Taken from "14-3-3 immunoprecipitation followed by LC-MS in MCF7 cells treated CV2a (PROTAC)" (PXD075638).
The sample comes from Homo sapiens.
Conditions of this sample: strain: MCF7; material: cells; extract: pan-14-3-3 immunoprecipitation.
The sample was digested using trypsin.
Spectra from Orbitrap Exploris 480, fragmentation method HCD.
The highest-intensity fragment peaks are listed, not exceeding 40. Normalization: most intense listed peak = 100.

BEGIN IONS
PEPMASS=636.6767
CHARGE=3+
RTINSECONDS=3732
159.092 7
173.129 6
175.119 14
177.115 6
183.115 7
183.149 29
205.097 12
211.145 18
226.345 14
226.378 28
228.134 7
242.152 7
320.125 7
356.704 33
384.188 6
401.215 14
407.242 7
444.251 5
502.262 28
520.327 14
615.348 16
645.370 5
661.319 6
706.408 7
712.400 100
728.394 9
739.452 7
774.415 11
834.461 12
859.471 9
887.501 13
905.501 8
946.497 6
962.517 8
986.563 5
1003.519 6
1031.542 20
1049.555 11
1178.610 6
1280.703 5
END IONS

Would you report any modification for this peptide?
Nope.

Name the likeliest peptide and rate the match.
- GLVHIWQAGSFPITPER (confidence 99%)

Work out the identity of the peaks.
- 159.09: imm W
- 175.12: y1
- 183.15: internal-PI-CO
- 211.15: internal-PI
- 356.70: y6(2+)
- 384.19: y3-NH3
- 401.22: y3
- 407.24: b4
- 444.25: b8-H2O(2+)
- 502.26: y4
- 520.33: b5
- 615.35: y5
- 706.41: b6
- 712.40: y6
- 834.46: b7
- 859.47: y7
- 887.50: b8-H2O
- 905.50: b8
- 946.50: y8
- 962.52: b9
- 1003.52: y9
- 1031.54: b10-H2O
- 1049.56: b10
- 1178.61: b11-H2O

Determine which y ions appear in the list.
y1, y3, y4, y5, y6, y7, y8 and y9.